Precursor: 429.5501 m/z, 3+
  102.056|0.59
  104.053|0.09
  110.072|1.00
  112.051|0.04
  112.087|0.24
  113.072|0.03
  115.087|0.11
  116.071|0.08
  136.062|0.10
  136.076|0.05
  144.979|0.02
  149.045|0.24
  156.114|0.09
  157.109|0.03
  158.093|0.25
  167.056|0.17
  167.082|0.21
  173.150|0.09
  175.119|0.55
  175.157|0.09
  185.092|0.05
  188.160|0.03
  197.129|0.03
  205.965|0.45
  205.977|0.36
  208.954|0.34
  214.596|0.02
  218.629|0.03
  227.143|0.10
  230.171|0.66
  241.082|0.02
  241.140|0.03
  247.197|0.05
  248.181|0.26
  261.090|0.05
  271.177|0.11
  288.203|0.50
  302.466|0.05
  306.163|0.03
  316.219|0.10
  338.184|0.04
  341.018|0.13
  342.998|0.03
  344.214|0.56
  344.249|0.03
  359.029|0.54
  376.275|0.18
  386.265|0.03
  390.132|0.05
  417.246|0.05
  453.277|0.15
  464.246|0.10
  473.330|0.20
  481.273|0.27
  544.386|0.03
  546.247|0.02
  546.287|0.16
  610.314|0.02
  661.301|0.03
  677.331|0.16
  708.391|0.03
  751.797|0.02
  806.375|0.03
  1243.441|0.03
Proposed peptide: [TMT6plex]-NHEMEEIR - 99%
Formula: C50[13C]4H88N15[15N]O18S | Theoretical neutral mass: 1285.6288 Da
Assigned peaks: y1 175.119, y2 288.203, y3 417.246, y4 546.287, y5 677.331, y6 806.375, b1 344.214, b2 481.273, b2^2 241.140, b3 610.314, y1-18 157.109, y1-17 158.093, y2-17 271.177, b2-17 464.246, a1 316.219, a2 453.277, int. EM 261.090, int. EME 390.132, E immonium 102.056, M immonium 104.053, H immonium 110.072, R-17 immonium 112.087, tag ion 230.171

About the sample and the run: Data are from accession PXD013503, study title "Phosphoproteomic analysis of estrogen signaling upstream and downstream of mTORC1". Sample: Homo sapiens. Sample details: strain: MCF-7; material: cells; mixed conditions: estrogen; estrogen plus rapamycin. Analysis was carried out on Q Exactive.